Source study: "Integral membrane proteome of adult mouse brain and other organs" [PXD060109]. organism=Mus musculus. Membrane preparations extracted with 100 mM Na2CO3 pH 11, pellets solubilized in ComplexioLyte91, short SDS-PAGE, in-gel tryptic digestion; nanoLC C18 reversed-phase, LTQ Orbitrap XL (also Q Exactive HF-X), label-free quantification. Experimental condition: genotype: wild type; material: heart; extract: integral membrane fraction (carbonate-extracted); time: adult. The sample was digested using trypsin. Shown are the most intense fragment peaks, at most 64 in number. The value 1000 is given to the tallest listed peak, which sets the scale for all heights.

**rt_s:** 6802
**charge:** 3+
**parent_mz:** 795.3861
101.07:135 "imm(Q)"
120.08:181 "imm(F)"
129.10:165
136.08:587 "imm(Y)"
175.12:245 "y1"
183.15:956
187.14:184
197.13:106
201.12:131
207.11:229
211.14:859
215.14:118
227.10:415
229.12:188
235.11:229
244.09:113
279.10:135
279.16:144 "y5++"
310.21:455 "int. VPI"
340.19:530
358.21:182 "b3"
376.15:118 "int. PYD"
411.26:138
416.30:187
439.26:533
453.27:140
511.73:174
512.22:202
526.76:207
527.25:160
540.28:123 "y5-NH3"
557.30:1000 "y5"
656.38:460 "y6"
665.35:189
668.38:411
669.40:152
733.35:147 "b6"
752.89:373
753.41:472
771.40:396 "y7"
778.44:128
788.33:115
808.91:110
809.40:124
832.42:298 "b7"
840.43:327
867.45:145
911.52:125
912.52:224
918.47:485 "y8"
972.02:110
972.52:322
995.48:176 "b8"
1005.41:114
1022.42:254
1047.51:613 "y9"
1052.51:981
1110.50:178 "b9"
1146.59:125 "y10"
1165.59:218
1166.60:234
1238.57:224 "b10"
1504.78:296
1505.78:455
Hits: {"KTQPYDVYDQVEFDVPIGS(fo)R": "probable"}
Modified residues: formylation on S19
Theoretical neutral mass: 2383.1332 Da
Precursor error: +1.4 ppm
Bonds covered: 12 of 19
Measured neutral mass: 2383.136 Da